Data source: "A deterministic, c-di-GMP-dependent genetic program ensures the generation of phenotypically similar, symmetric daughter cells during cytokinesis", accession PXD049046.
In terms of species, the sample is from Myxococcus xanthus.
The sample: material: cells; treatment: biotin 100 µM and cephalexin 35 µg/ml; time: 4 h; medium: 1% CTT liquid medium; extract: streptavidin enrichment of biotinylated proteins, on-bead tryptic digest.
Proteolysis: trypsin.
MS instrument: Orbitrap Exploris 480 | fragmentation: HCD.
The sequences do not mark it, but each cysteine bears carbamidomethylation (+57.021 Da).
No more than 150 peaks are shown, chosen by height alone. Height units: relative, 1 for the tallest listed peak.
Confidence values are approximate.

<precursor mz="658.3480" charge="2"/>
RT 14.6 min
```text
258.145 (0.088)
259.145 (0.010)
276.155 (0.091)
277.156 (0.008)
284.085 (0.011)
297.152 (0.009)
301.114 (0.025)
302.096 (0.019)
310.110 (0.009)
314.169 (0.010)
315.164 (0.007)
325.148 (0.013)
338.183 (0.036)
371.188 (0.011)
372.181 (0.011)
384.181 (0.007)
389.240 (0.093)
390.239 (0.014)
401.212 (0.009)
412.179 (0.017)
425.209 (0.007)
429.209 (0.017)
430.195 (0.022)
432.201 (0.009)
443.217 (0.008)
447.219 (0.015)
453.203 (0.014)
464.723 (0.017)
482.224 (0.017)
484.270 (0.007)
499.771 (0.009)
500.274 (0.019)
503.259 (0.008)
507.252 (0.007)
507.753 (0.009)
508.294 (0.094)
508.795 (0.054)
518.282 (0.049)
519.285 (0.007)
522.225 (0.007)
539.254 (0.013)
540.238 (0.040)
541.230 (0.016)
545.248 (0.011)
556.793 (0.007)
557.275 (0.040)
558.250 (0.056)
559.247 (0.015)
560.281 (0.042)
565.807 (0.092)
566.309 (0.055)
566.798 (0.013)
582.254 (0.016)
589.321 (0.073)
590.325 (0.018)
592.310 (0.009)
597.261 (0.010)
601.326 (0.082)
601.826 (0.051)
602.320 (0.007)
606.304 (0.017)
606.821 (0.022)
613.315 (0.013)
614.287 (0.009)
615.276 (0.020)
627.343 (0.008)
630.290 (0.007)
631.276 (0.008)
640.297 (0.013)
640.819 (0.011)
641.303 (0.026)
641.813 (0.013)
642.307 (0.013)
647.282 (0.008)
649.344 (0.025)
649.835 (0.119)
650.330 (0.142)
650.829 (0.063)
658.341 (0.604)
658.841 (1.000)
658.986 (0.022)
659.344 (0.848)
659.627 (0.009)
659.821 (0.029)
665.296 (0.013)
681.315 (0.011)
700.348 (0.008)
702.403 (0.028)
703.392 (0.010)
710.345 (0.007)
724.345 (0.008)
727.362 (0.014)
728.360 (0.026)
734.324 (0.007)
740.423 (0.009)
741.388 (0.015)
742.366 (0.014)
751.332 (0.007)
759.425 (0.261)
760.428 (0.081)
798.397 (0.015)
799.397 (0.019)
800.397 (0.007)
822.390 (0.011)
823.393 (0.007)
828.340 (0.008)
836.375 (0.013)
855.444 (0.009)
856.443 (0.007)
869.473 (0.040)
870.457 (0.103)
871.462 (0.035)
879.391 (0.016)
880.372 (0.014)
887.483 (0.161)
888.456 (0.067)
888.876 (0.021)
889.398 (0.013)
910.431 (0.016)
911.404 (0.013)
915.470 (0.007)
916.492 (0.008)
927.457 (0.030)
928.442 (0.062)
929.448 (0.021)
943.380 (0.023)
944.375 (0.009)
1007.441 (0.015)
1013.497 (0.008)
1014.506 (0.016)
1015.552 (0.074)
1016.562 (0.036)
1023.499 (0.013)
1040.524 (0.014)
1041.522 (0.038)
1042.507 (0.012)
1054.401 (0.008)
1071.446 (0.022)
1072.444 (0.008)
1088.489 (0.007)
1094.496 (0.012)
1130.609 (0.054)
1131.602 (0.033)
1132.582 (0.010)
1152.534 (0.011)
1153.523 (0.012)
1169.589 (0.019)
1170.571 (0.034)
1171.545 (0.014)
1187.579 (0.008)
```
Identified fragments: 276.16 -> y2 +EK, 389.24 -> y3 +L, 518.28 -> y4 +E, 589.32 -> y5 +A, 702.40 -> y6 +L, 759.43 -> y7 +G, 887.48 -> y8 +Q, 508.29 -> y9++ +K, 1130.61 -> y10 +D, 565.81 -> y10++, 601.33 -> y11++ +A, 301.11 -> b3 +NAD, 429.21 -> b4 +K, 557.28 -> b5 +Q, 614.29 -> b6 +G, 927.46 -> b9 +LAE, 1040.52 -> b10 +L, 1169.59 -> b11 +E, 258.15 -> y2-H2O, 500.27 -> y4-H2O, 869.47 -> y8-H2O, 870.46 -> y8-NH3, 556.79 -> y10-H2O++, 284.09 -> b3-NH3, 412.18 -> b4-NH3, 539.25 -> b5-H2O, 540.24 -> b5-NH3, 597.26 -> b6-NH3, 710.35 -> b7-NH3, 910.43 -> b9-NH3, 1023.50 -> b10-NH3, 401.21 -> a4, 649.34 -> precursor-H2O++, 649.84 -> precursor-NH3++, 314.17 -> internal-LAE, 315.16 -> internal-ADK, 443.22 -> internal-AELE, 277.16 -> y2 M+1, 390.24 -> y3 M+1, 508.80 -> y9++ M+1, 519.29 -> y4 M+1, 566.31 -> y10++ M+1, 590.33 -> y5 M+1, 601.83 -> y11++ M+1, 760.43 -> y7 M+1, 871.46 -> y8-NH3 M+1
What it could be: {"NADKQGLAELEK": "99%"}
Mods: none | Formula: C55H94N16O21 | Precursor mass error: +2.7 ppm | Intensity explained: 33% | Bond coverage: 11 of 11 | Measured neutral mass: 1314.681 Da | Stretches of unproven order: none